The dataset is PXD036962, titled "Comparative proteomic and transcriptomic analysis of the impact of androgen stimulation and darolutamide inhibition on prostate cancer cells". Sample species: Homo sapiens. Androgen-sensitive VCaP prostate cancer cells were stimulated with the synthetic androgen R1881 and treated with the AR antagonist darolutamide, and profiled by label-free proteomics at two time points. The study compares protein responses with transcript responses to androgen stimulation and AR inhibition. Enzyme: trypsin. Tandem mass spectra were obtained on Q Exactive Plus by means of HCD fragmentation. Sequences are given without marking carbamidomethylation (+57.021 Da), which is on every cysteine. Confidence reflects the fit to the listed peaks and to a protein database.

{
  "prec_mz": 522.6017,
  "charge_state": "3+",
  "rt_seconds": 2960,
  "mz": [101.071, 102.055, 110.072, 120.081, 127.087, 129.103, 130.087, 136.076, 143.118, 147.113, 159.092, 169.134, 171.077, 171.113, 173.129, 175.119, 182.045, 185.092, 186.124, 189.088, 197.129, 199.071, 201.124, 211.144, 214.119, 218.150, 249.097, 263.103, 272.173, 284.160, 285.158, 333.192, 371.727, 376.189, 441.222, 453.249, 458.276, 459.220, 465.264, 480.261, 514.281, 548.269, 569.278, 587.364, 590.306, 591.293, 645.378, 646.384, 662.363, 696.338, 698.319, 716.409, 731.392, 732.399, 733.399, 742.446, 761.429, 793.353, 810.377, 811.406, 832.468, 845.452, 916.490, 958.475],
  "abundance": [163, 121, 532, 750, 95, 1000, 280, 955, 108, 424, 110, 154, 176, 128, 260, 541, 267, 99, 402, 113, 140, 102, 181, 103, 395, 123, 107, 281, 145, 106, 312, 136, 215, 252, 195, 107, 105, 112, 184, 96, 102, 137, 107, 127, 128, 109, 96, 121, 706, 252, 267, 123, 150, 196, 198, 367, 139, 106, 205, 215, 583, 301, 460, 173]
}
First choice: QTLQHFLEQHER (99%)
Modifications: none
Molecular formula: C68H104N22O21
Calculated mass: 1564.7746 Da
Neutral mass: 1564.783 Da
Order not fixed by the main ion series: Q1-Q4, H10-E11
Annotation: a1 at 101.071, imm(E) at 102.055, imm(H) at 110.072, imm(F) at 120.081, y1 at 175.119, y3 at 441.222, b4-H2O at 453.249, y8^2 at 548.269, y4 at 569.278, b5-H2O at 590.306, b5-NH3 at 591.293, b11^2 at 696.338, y5 at 698.319, y6 at 811.406, y7 at 958.475